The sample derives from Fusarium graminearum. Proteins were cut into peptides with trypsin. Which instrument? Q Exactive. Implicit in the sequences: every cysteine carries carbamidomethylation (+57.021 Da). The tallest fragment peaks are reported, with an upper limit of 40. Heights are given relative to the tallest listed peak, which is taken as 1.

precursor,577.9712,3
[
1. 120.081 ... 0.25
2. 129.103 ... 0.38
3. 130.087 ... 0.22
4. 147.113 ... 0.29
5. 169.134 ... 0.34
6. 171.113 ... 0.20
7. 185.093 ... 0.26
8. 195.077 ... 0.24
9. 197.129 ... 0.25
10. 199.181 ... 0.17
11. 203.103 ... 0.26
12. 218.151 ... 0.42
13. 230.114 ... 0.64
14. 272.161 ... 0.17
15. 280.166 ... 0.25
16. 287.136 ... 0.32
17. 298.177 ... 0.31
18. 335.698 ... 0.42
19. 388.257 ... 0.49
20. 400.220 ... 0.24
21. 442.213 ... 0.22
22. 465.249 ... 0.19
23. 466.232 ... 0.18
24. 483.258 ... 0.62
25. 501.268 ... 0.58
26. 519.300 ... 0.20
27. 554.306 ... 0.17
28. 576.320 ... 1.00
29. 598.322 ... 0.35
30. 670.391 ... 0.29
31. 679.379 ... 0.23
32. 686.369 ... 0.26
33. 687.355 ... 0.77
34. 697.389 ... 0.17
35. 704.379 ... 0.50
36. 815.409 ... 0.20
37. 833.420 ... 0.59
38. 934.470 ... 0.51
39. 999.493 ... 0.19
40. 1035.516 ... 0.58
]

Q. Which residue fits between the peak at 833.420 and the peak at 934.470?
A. The separation is 101.050, consistent with threonine (T) at residue mass 101.048.

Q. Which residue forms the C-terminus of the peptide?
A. Lysine, K.

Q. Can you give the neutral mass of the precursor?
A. Result 1730.892 Da; calc: (m/z − 1.00728) × 3.

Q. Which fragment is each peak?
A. 147.113 y1 +K | 218.151 y2 +A | 388.257 y4 +GL | 519.300 y5 +M | 576.320 y6 +G | 704.379 y7 +Q | 833.420 y8 +E | 934.470 y9 +T | 1035.516 y10 +T | 230.114 b2 +TQ | 287.136 b3 +G | 400.220 b4 +L | 501.268 b5 +T | 598.322 b6 +P | 697.389 b7 +V | 129.103 y1-H2O | 130.087 y1-NH3 | 687.355 y7-NH3 | 815.409 y8-H2O | 483.258 b5-H2O | 679.379 b7-H2O | 169.134 int. PV-CO | 171.113 int. GL | 185.093 int. TT-H2O | 197.129 int. PV | 203.103 int. TT | 272.161 int. GLT | 280.166 int. TPV-H2O | 298.177 int. TPV

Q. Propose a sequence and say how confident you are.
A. TQGLTPVTTEQGMGLAK 0.99

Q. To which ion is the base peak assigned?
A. The peak at m/z 576.320 is y6: the last 6 residues (GMGLAK), charge 1+.